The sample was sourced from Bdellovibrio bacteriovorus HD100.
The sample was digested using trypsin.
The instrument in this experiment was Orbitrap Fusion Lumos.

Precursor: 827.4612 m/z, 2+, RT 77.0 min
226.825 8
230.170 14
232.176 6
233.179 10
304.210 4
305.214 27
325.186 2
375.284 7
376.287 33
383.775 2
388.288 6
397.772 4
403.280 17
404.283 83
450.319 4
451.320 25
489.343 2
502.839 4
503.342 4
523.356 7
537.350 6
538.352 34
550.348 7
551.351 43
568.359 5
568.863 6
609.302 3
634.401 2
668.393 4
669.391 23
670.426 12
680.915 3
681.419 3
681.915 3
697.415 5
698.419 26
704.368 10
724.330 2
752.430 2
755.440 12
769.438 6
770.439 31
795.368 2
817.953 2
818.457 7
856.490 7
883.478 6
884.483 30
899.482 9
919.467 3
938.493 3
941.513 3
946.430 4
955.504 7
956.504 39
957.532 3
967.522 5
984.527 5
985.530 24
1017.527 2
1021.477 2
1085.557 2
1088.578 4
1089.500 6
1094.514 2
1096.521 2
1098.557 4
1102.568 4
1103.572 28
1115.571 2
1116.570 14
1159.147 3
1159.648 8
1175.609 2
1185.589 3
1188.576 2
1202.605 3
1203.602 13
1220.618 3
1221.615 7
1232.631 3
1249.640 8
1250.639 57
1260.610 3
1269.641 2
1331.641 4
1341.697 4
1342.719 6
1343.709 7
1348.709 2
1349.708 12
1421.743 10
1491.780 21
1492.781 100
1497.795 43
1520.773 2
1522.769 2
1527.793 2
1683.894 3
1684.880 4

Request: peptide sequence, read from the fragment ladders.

The precursor has m/z 827.4612 and charge 2+, which gives a neutral mass of 1652.908 Da.

Here is the y series, read from the C-terminus and starting from water plus a proton (19.018):
y1 451.320: +432.302 = K(+304.21)
y2 538.352: +87.032 = S
y3 669.391: +131.039 = M
y4 770.439: +101.048 = T
y5 899.482: +129.043 = E
y6 956.504: +57.022 = G
y7 1103.572: +147.068 = F
y8 1250.639: +147.067 = F
Gap between the last y ion and the whole peptide (MH+): 403.28 = V with the terminal +304.21

The b ions, taken from the N-terminus, build up from a proton (1.007):
b1 404.283: +403.276 = V with the terminal +304.21
b2 551.351: +147.068 = F
b3 698.419: +147.068 = F
b4 755.440: +57.021 = G
b5 884.483: +129.043 = E
b6 985.530: +101.047 = T
b7 1116.570: +131.040 = M
b8 1203.602: +87.032 = S
MH+ minus water minus the last b ion: 432.30 = K(+304.21)

The match is [TMTpro]-VFFGETMSK[TMTpro] (calculated mass 1652.909 Da).

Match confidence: almost certain, 99%
Ions assigned: 451.320: y_1+ | 538.352: y_2+ | 669.391: y_3+ | 770.439: y_4+ | 899.482: y_5+ | 956.504: y_6+ | 1103.572: y_7+ | 1250.639: y_8+ | 404.283: b_1+ | 551.351: b_2+ | 698.419: b_3+ | 755.440: b_4+ | 884.483: b_5+ | 985.530: b_6+ | 1116.570: b_7+ | 1203.602: b_8+ | 752.430: y_4-H2O+ | 938.493: y_6-H2O+ | 1085.557: y_7-H2O+ | 1232.631: y_8-H2O+ | 967.522: b_6-H2O+ | 1098.557: b_7-H2O+ | 1185.589: b_8-H2O+ | 376.287: a_1+ | 523.356: a_2+ | 670.426: a_3+ | 856.490: a_5+ | 957.532: a_6+ | 1088.578: a_7+ | 1175.609: a_8+ | 818.457: precursor-H2O++ | 305.214: cleaved tag